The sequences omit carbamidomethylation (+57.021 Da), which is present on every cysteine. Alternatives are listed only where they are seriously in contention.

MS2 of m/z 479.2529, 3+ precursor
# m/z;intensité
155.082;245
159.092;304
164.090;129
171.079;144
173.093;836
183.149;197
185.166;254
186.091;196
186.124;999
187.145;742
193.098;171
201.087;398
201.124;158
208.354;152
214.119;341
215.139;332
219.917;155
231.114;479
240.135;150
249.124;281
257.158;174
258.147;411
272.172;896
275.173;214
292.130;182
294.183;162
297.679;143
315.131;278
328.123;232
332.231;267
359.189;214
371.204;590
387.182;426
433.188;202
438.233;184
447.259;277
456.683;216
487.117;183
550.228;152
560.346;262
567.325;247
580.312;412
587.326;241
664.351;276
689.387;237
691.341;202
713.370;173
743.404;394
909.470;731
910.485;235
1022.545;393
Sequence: AENVLGYELN[+0.9840]GKK, 0.99
Formula: C63H102N16O22
Calculated monoisotopic mass: 1434.7355 Da
Precursor error: +1.0 ppm
Bonds covered: 8 of 12
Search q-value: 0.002
Measured neutral mass: 1434.737 Da
Residues the ladder does not order: A1-E2, G6-Y7, G11-K13
Ions assigned:
- a2, 173.09
- b2, 201.09
- b3, 315.13
- y3, 332.23
- y4, 447.26
- y5, 560.35
- y6, 689.39
- y8, 909.47
- y9, 1022.55

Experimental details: Proteolysis was carried out with trypsin. Precursor fragmentation: HCD.